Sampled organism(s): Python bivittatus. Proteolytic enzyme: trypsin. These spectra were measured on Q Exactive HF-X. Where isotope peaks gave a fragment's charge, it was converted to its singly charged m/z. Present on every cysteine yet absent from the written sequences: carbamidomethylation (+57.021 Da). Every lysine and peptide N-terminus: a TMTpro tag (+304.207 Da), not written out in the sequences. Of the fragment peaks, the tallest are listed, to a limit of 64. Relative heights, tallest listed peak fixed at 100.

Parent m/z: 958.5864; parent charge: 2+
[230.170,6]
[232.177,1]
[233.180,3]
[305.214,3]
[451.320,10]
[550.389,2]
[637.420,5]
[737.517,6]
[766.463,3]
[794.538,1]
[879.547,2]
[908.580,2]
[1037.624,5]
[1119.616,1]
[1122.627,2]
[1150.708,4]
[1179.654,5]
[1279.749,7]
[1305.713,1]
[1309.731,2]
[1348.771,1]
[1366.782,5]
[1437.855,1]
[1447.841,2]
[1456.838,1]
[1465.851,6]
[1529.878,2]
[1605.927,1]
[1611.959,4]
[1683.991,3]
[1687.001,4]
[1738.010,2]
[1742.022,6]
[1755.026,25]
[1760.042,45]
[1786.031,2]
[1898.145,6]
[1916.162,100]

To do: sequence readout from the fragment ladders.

Since the precursor at m/z 958.5864 has charge 2+, its neutral mass is 1915.158 Da.

y ladder from the C-terminus, baseline water + proton = 19.018:
y1 451.320: +432.302 = K(+304.21)
y2 550.389: +99.069 = V
y3 637.420: +87.031 = S
y4 766.463: +129.043 = E
y5 879.547: +113.084 = L/I
y7 1122.627: +243.080 = a gap (could be D + Q, or E + N, in either order)
y8 1179.654: +57.027 = G
Taking the last y ion from MH+ leaves 736.51 = K(+304.21) with the terminal +304.21

From a start of one proton (1.007), the b ions read from the N-terminal end:
b1 737.517: +736.510 = K(+304.21) with the terminal +304.21
b2 794.538: +57.021 = G
b3 908.580: +114.042 = N
b4 1037.624: +129.044 = E
b5 1150.708: +113.084 = L/I
b6 1279.749: +129.041 = E
b7 1366.782: +87.033 = S
b8 1465.851: +99.069 = V
Mass difference, last b ion to MH+ minus H2O: 432.30 = K(+304.21)

Record: peptide KGNEIESVK, matched; mass 1915.156 Da, calculated. The masses do not tell L from I, so that choice is not read from the ladders.

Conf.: near certain, 99%
Peak annotations: 305.214 is cleaved tag; 451.320 is y1; 550.389 is y2; 637.420 is y3; 737.517 is b1; 766.463 is y4; 794.538 is b2; 879.547 is y5; 908.580 is b3; 1037.624 is b4; 1122.627 is y7; 1150.708 is b5; 1179.654 is y8; 1279.749 is b6; 1348.771 is b7-18; 1366.782 is b7; 1437.855 is a8; 1447.841 is b8-18; 1465.851 is b8; 1916.162 is parent